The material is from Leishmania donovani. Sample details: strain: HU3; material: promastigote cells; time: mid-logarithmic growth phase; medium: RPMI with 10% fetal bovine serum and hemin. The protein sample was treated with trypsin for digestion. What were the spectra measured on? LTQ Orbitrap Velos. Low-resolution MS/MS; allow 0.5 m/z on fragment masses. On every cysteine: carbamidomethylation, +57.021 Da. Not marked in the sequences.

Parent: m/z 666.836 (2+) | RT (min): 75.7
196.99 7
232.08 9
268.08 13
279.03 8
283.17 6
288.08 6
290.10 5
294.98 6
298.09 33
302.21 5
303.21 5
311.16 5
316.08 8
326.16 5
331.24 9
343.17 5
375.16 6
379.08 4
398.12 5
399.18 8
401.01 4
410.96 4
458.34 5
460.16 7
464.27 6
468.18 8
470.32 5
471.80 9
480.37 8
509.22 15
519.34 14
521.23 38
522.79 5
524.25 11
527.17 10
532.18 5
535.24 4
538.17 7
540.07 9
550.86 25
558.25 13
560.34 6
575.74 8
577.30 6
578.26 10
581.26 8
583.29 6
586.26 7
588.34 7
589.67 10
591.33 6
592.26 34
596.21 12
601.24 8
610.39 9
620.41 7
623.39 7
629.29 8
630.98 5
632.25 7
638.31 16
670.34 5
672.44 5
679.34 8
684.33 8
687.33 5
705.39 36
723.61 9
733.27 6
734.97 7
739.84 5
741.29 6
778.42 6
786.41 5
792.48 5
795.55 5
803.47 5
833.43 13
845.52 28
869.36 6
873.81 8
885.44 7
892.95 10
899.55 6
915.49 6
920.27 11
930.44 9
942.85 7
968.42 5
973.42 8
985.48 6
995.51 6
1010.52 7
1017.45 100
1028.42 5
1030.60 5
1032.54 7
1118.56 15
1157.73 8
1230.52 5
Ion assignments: 232.08 is y2+ | 298.09 is b3-H2O+ | 343.17 is y3-H2O+ | 509.22 is y9++ | 521.23 is y4+ | 550.86 is y10-H2O++ | 592.26 is y5+ | 610.39 is y11++ or b6-H2O+ | 687.33 is y6-H2O+ | 705.39 is y6+ | 833.43 is y7+ | 1017.45 is y9+ | 1118.56 is y10+
Assignment: LTTPSQLACEGR (99%)
Mods: only the fixed ones | Backbone bonds with an ion: 7 of 11 | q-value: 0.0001